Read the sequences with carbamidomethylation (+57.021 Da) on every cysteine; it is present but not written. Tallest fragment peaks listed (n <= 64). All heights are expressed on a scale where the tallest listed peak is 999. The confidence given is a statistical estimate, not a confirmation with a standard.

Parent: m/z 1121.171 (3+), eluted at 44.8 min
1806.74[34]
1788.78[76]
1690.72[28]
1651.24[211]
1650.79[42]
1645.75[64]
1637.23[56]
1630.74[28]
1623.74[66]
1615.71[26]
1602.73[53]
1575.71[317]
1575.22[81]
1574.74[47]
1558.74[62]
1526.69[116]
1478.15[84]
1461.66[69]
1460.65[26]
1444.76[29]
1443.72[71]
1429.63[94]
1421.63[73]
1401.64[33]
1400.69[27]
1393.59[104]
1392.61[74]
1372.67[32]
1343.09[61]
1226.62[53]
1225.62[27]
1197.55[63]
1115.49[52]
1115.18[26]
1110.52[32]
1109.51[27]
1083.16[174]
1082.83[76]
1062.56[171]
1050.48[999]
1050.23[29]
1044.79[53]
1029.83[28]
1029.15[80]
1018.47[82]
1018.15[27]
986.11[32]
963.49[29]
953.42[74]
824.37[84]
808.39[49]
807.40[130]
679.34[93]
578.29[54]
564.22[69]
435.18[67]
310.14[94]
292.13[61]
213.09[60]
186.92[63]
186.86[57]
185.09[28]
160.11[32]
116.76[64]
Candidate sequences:
1. DPPPPGTQGVVYFADDDNTYSRELFEEM[+15.9949]R	confident
Explained intensity: 74%
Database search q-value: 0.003
Peaks accounted for:
1429.63	y24 2+
1478.15	y25 2+
1526.69	y26 2+
1575.22	y27 2+
1050.48	y27 3+
1623.74	y28 2+
1082.83	y28 3+
435.18	z3
564.22	z4
824.37	z6
953.42	z7
1109.51	z8
1460.65	z11
1421.63	z24 2+
1615.71	z28 2+
213.09	b2
310.14	b3
578.29	c6
679.34	c7
807.40	c8
963.49	c10
1062.56	c11
1225.62	c12
1372.67	c13
1443.72	c14
1558.74	c15
1788.78	c17
1602.73	c28 2+
1392.61	y23-NH3 2+
1110.52	z8+H
1197.55	z9+H
1461.66	z11+H
1575.71	z12+H
1690.72	z13+H
292.13	b3-H2O
185.09	a2
1115.18	p-H2O 3+
1115.49	p-NH3 3+
1083.16	y28 3+ iso1

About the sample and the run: Spectra were recorded on Orbitrap Fusion ETD using EThcD fragmentation. Source: synthetic peptides.